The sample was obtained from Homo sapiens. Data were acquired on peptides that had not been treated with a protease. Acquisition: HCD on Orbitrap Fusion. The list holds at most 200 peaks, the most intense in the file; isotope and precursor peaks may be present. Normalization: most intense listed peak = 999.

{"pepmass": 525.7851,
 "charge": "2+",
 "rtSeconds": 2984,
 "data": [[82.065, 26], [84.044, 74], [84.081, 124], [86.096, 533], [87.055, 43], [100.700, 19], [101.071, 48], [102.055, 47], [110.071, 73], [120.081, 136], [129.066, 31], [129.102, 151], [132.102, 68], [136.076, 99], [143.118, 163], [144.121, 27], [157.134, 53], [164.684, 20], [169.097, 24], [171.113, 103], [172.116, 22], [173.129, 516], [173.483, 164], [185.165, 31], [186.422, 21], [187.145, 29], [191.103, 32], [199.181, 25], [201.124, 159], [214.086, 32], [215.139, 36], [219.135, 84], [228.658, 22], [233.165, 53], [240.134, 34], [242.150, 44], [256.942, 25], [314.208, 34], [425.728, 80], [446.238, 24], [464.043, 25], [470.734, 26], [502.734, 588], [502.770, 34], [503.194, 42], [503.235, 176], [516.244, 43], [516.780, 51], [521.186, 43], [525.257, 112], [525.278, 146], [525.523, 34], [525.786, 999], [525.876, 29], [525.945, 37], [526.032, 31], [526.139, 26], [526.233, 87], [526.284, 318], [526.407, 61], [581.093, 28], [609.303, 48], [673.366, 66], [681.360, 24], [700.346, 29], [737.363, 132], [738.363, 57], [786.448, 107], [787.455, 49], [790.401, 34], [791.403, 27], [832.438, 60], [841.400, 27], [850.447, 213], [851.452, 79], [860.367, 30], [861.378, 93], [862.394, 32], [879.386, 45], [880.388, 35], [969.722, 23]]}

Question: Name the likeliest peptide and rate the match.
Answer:
1. SLLQRSM[+15.9949]SL [99%]

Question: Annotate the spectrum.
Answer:
84.04,immonium Q-NH3
86.10,immonium L/I
101.07,immonium Q
132.10,y1
173.13,a2
201.12,b2
219.14,y2
314.21,b3
425.73,y7(2+)
516.78,prec-H2O(2+)
525.79,prec(2+)
609.30,y5
673.37,y6-CH4SO
737.36,y6
738.36,y6 isotope
786.45,y7-CH4SO
787.46,y7-CH4SO isotope
832.44,b7
850.45,y7
851.45,y7 isotope

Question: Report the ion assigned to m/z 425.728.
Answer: The ion at m/z 425.728 is y7(2+), corresponding to the last 7 residues (LQRSMSL), charge 2+.